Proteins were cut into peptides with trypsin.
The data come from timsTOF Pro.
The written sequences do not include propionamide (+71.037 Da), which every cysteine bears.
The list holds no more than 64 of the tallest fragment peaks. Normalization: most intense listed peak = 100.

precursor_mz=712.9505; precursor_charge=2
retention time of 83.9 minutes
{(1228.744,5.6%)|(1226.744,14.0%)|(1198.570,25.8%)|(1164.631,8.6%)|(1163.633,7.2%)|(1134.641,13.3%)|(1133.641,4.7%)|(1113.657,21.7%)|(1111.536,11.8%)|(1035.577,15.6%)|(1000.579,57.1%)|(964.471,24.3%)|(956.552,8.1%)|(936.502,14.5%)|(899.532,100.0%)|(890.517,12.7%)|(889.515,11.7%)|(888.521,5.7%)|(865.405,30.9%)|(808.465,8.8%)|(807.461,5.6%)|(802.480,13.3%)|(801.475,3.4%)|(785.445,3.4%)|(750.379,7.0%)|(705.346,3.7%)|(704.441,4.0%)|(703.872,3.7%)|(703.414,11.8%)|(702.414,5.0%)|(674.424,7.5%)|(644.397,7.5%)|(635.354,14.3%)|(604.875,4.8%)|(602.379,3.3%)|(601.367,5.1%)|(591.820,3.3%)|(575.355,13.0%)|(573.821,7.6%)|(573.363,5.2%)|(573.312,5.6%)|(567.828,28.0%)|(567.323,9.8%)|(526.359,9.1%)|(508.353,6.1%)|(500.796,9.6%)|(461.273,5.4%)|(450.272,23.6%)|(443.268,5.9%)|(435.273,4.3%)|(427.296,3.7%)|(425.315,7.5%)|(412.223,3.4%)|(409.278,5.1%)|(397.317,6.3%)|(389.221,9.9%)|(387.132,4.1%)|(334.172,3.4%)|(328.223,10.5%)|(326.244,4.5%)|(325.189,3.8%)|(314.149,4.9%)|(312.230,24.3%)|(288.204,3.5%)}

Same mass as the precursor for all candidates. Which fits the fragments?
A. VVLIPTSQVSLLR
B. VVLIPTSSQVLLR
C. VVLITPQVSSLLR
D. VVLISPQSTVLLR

Best fit: C
Tally of matched b and y ions: 8 for A, 8 for B, 13 for C and 7 for D.

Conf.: secure, 99%
Fragment assignments: {"899.53": "y_8+", "1000.58": "y_9+", "312.23": "b_3+", "450.27": "y_8++", "1113.66": "y_10+", "1226.74": "y_11+", "802.48": "y_7+", "575.36": "y_5+", "328.22": "int(LIT)", "500.80": "y_9++", "526.36": "b_5+", "425.32": "b_4+", "674.42": "y_6+", "397.32": "a_4+", "508.35": "b_5-H2O+", "604.88": "y_11-H2O++", "326.24": "int(VLI)", "704.44": "precursor-NH3++", "325.19": "int(PQV)", "427.30": "int(VLIT)", "288.20": "y_2+", "412.22": "int(PQVS)", "785.45": "y_7-NH3+"}